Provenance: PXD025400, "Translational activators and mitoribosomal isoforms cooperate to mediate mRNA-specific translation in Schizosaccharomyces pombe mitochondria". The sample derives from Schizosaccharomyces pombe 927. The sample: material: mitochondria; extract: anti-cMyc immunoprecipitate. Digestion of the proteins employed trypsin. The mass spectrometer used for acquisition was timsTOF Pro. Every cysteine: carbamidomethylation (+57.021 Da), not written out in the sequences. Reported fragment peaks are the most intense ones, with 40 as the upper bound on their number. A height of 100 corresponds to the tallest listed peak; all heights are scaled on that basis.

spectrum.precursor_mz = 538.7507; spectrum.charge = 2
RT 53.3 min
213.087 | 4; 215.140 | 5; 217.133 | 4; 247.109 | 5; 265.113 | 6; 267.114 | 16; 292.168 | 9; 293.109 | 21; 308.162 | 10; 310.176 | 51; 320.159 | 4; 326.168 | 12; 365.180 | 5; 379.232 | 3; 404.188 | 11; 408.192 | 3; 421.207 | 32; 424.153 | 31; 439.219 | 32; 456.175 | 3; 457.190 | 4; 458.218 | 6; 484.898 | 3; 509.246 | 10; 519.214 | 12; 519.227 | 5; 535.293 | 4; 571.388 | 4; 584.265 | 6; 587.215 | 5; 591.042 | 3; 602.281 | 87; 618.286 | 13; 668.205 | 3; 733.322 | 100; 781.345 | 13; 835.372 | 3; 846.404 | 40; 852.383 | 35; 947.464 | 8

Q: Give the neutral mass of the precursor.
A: First m/z − 1.00728, then × 2: 1075.487 Da.

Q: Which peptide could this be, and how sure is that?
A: ETLMYEYK
Reliability: confident

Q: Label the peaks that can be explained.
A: 310.176 y2; 439.219 y3; 602.281 y4; 733.322 y5; 846.404 y6; 421.207 y3-H2O; 584.265 y4-H2O; 213.087 b2-H2O; 326.168 b3-H2O; 215.140 int TL; 408.192 int LMY; 424.153 int MYE; 456.175 int YEY; 509.246 int TLMY; 587.215 int MYEY